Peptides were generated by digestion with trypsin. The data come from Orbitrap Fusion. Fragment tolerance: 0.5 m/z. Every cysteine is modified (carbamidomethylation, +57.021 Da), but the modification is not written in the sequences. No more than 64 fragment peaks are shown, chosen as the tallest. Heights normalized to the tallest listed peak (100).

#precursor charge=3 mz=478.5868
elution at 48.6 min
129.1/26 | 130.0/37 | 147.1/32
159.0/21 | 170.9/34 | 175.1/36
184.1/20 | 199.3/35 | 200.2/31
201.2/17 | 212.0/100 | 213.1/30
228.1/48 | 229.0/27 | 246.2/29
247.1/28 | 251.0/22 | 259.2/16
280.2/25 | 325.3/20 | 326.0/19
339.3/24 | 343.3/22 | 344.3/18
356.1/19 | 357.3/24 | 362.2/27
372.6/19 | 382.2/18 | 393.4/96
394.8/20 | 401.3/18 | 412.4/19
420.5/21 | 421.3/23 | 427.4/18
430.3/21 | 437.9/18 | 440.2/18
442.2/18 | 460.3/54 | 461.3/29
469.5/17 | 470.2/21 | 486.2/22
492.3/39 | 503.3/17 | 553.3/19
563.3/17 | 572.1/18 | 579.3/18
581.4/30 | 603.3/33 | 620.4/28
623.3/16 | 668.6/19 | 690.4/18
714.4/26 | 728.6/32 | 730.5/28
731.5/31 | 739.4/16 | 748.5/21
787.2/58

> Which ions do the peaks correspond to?
y3 393.4, y2-H2O 228.1, y4 492.3, y1 147.1, y2 246.2, y5 620.4, b3 362.2, y1-H2O 129.1, y6 748.5

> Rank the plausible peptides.
1) ETMPNIQQVFVK (confidence 0.99)

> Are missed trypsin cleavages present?
Missed cleavages: none.

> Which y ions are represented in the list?
y1, y2, y3, y4, y5 and y6.

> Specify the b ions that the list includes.
b3.